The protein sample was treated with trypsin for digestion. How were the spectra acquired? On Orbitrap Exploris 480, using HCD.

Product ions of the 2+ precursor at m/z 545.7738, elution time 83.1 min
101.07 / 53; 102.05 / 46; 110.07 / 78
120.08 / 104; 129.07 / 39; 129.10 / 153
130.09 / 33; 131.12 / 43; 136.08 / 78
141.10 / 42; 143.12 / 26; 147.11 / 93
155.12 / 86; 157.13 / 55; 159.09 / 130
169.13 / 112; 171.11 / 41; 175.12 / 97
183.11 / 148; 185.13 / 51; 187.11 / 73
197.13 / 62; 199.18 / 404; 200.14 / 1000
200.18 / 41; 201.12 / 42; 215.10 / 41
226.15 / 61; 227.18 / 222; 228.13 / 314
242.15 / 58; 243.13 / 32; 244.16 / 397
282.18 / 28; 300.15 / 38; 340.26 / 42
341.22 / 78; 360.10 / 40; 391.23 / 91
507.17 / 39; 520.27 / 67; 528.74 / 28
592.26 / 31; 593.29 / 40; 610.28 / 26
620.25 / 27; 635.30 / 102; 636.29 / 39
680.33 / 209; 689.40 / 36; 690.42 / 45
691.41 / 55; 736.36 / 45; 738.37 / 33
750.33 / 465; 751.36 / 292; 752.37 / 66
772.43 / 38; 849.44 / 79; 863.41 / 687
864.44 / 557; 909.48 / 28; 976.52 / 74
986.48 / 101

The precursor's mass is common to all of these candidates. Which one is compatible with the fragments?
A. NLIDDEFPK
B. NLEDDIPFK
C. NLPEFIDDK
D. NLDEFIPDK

(A)
Matched b and y ions per candidate: 9 for A, 4 for B, 3 for C and 3 for D.

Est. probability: 99%
Peak identities: y1+ = 147.11, y2+ = 244.16, y3+ = 391.23, y4+ = 520.27, y5+ = 635.30, y6+ = 750.33, y7+ = 863.41, b2+ = 228.13, b3+ = 341.22, y1-H2O+ = 129.10, y1-NH3+ = 130.09, y2-H2O+ = 226.15, a2+ = 200.14, int LI-CO = 199.18, int LI = 227.18, int DDE = 360.10, int DDEF = 507.17, E immonium = 102.05, F immonium = 120.08